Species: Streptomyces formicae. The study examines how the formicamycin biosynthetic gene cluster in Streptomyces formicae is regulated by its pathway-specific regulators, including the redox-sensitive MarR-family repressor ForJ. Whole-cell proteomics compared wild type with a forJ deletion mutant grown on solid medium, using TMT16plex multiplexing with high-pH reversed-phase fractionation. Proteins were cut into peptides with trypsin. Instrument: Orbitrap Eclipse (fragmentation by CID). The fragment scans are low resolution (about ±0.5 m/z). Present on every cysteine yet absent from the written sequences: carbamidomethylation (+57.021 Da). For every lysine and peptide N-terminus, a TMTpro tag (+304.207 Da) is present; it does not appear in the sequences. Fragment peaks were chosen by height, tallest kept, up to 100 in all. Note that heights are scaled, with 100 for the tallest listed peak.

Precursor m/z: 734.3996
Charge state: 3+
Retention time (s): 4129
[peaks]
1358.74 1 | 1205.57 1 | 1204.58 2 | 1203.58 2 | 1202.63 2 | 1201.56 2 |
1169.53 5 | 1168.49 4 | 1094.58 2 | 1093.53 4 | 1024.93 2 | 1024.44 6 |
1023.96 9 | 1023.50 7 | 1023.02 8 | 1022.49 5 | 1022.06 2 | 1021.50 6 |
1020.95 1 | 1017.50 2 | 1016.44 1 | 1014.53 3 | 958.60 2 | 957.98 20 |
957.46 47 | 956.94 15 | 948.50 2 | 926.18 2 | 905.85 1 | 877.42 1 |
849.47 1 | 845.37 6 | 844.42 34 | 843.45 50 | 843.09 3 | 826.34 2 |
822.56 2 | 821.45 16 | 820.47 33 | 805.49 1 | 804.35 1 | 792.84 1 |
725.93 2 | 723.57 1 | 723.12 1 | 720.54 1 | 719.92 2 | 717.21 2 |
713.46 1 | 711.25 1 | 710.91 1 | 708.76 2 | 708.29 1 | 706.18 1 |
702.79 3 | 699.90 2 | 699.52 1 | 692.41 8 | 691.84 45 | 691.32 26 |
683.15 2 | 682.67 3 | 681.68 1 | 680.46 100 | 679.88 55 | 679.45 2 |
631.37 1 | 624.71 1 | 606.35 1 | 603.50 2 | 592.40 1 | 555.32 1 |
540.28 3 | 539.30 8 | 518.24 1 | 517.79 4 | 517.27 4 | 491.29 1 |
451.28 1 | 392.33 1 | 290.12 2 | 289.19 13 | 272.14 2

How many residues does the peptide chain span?
18 residues long.

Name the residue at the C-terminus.
Arginine (R)

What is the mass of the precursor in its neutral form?
Result 2200.177 Da; calc: (m/z − 1.00728) × 3.

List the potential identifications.
SVTLDGRPLDPAGLTDNR
Confidence: 99%

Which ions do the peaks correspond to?
y2-NH3 = 272.14, y2 = 289.19, b7++ = 517.27, b10++ = 679.88, y13++ = 691.84, b5 = 820.47, b5 isotope = 821.45, y8 = 843.45, y8 isotope = 844.42, b16++ = 957.46, b17++ = 1014.53, y11 = 1168.49